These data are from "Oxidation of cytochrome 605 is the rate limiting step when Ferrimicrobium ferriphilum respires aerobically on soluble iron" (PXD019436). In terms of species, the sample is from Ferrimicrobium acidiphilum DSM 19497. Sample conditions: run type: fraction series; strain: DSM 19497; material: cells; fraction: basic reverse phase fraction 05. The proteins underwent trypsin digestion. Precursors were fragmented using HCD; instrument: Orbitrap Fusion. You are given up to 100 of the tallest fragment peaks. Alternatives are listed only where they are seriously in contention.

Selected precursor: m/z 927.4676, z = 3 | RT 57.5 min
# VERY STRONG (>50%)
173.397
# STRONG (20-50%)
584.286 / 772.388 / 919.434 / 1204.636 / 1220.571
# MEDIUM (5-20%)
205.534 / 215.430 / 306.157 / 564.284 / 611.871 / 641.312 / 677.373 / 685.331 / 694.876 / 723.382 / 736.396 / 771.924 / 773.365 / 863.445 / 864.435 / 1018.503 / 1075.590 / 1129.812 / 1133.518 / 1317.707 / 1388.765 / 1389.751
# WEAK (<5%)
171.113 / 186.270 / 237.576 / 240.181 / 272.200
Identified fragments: y5 at 584.286, y6 +T at 685.331, y8 +FS at 919.434, y9 +V at 1018.503, y10 +D at 1133.518, y11 +S at 1220.571, b2 +IG at 171.113, b5 +VMY at 564.284, b6 +L at 677.373, b8 +GE at 863.445, b10 +LV at 1075.590, b11 +E at 1204.636, b12 +L at 1317.707, b13 +A at 1388.765, int PAH at 306.157
Leading candidate: IGVMYLGELVELATASDVFSTPAHPY - confident
Modifications: none
Formula: C128H194N28O39S
Intensity explained: 48%
Cleavages seen: 14 of 25
Source protein: Glutathione import ATP-binding protein GsiA (gsiA1, A0A0D8FYT6)
Neutral mass: 2779.381 Da
Specificity: one end was not made by the enzyme
Residues the ladder does not order: I1-G2, V3-Y5, G7-E8, L9-V10, T14-A15, F19-S20, P22-Y26